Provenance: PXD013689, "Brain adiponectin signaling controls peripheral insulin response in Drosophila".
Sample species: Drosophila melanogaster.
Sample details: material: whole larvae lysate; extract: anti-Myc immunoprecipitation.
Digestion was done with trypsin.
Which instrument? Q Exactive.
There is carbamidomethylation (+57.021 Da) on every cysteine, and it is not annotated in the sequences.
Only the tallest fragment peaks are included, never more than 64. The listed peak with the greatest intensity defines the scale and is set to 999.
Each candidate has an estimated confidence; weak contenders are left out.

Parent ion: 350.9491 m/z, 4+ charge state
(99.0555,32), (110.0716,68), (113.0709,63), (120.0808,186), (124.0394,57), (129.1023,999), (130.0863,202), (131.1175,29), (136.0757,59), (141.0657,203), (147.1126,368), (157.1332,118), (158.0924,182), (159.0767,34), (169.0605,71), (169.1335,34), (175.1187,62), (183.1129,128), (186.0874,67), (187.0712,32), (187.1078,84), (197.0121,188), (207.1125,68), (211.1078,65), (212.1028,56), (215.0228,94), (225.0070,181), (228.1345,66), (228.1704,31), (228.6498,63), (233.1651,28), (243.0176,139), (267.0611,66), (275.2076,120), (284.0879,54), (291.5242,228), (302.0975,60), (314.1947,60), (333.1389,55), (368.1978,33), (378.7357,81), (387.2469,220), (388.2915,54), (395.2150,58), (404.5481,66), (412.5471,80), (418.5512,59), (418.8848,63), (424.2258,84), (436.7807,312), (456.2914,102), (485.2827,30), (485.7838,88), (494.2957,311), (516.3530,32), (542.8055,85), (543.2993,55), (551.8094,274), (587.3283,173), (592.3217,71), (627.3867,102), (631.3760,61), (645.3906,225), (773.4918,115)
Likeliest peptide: LNADDVKEQIKK
Match confidence: 99%
Alternative assignments: none
Theoretical neutral mass: 1399.7671 Da
Share of listed intensity explained: 62%
Backbone bonds with an ion: 10 of 11
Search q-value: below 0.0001
Protein match: Small ribosomal subunit protein uS15 (RpS13, Q03334)
Species: Drosophila melanogaster
Order not fixed by the main ion series: L1-N2
Assignments:
| m/z | ion |
|---|---|
| 129.1023 | y1-H2O |
| 130.0863 | y1-NH3 |
| 147.1126 | y1 |
| 158.0924 | internal NA-CO |
| 159.0767 | internal AD-CO |
| 186.0874 | internal NA |
| 187.0712 | internal AD |
| 211.1078 | b2-NH3 |
| 228.1345 | b2 |
| 228.1704 | internal VK |
| 275.2076 | y2 |
| 291.5242 | y7+++ |
| 302.0975 | internal ADD |
| 314.1947 | y5-H2O++ |
| 378.7357 | y6-NH3++ |
| 387.2469 | y6++ |
| 388.2915 | y3 |
| 436.7807 | y7++ |
| 485.7838 | y8-NH3++ |
| 494.2957 | y8++ |
| 516.3530 | y4 |
| 542.8055 | y9-H2O++ |
| 543.2993 | y9-NH3++ |
| 551.8094 | y9++ |
| 587.3283 | y10++ |
| 627.3867 | y5-H2O |
| 645.3906 | y5 |
| 773.4918 | y6 |